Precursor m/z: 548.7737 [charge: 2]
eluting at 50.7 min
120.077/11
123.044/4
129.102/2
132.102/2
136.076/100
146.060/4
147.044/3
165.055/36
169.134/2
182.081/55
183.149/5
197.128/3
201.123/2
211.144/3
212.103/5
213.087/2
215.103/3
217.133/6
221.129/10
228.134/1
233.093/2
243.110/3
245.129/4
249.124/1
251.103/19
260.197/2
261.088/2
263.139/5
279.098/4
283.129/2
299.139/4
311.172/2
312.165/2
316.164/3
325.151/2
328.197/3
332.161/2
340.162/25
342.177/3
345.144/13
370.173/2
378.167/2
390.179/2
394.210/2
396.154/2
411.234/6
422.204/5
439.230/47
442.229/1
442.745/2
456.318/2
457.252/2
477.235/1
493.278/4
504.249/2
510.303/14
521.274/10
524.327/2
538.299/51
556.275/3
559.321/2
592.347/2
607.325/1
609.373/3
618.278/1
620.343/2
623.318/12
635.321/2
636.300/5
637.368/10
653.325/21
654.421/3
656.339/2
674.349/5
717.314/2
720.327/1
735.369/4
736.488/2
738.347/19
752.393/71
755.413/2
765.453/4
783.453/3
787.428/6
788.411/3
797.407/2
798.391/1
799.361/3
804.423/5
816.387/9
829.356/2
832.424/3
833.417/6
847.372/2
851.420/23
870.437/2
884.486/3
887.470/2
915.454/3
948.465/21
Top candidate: VPNQVVDYY - 0.99
Modifications: none; Molecular formula: C51H73N11O16; Error: +8.4 ppm; Cleavages seen: 7 of 8; Order taken from the database: V1-P2
Marked peaks:
- immonium Y, 136.076
- b7, 752.393
- y1, 182.081
- b5, 538.299
- b4, 439.230
- int(PNQ), 340.162
- int(PNQVVD), 653.325
- int(DY-CO), 251.103
- a5, 510.303
- y2, 345.144
- b5-NH3, 521.274
- b6, 637.368
- a4, 411.234
- b4-NH3, 422.204
- int(PN), 212.103
- int(DY), 279.098
- b7-NH3, 735.369
- int(NQV), 342.177
- b2, 197.128
- int(NQ), 243.110
- b8, 915.454
- a6, 609.373
- int(VD), 215.103
- a2, 169.134
- b6-NH3, 620.343
- int(VDY), 378.167
- b3, 311.172
- int(VVDY), 477.235
- int(QVVD), 442.229
- int(QV), 228.134

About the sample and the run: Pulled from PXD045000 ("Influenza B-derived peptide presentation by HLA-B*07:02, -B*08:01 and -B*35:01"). The sample originates from Homo sapiens. Sample details: strain: C1R.B*35:01; material: B-lymphoblastoid cells; genotype: transfected with HLA-B*35:01; treatment: uninfected; extract: HLA class I peptides immunopurified with W6/32 antibody; fraction: pool 6. No protease step here; the peptides were measured undigested. The measurements were made on Q Exactive.